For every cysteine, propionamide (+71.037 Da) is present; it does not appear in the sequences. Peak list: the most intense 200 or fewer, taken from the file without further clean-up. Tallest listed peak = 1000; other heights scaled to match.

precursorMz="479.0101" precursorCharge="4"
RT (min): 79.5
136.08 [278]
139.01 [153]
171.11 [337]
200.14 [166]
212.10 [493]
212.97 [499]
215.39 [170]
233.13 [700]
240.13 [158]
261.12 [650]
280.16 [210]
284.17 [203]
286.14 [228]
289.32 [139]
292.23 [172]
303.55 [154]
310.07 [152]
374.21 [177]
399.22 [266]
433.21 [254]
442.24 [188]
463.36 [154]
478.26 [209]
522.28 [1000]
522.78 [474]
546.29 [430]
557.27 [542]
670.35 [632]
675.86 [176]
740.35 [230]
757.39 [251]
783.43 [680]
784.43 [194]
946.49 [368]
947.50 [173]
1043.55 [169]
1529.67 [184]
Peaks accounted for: y(2) +HK = 284.17, y(4) +GT = 442.24, y(5) +D = 557.27, y(6) +I = 670.35, y(7) +L = 783.43, y(8) +Y = 946.49, y(9) +P = 1043.55, y(9)^2+ = 522.28, b(2) +LG = 171.11, b(4) +LD = 399.22, b(5) +F = 546.29, b(7) +PN = 757.39, y(12)-17^2+ = 675.86, b(7)-17 = 740.35, internal-PN = 212.10, internal-PY-28 = 233.13, internal-PY = 261.12, internal-GLD = 286.14, internal-LPY = 374.21, immonium Y = 136.08, y(9)^2+ iso1 = 522.78, y(7) iso1 = 784.43, y(8) iso1 = 947.50
Proposed peptides: {"LGLDFPNLPYLIDGTHK": 0.99}
Modifications: none | Chemical formula: C90H137N21O25 | Error: +1.0 ppm | Matched intensity: 76% | Cleavages seen: 11 of 16 | Order not shown by the fragments: L1-G2, L3-D4, P6-N7, G14-T15, H16-K17

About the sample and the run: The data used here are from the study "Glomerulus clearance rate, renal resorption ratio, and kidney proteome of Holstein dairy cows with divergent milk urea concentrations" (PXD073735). Species sampled: Bos taurus. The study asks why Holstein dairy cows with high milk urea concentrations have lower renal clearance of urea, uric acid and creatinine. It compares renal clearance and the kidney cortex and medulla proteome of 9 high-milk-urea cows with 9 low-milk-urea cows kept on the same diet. Sample details: strain: German Holstein; material: kidney cortex and medulla; medium: total mixed ration, 15% crude protein. Digestion was done with trypsin. Source instrument: Q Exactive HF.